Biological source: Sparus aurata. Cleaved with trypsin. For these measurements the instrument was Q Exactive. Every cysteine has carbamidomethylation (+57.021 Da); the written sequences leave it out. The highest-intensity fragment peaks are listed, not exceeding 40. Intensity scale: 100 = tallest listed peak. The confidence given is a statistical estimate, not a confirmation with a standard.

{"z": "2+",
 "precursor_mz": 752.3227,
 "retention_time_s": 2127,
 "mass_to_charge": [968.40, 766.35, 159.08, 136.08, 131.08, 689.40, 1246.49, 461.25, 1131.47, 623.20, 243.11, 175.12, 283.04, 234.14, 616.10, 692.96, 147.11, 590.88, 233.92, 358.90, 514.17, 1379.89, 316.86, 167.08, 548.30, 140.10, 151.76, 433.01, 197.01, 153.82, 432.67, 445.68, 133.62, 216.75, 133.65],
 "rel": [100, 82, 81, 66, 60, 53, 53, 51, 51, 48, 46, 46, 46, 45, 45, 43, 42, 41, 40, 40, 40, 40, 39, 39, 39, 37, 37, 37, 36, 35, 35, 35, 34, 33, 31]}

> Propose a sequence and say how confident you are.
SAVDYSDSSMSQAR
Conf.: 99%

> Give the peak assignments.
a2 = 131.08, Y immonium = 136.08, b2 = 159.08, y1 = 175.12, y4 = 461.25, y7 = 766.35, y9 = 968.40, y10 = 1131.47, y11 = 1246.49

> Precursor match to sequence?
By calculation the m/z is 752.3226, which means an error of +0.1 ppm.

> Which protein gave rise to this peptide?
Probable cysteine--tRNA ligase, mitochondrial (cars2, A0A671U8D0), residues 366 to 379.

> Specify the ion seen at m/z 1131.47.
The ion y10 accounts for m/z 1131.47: the last 10 residues (YSDSSMSQAR), charge 1+.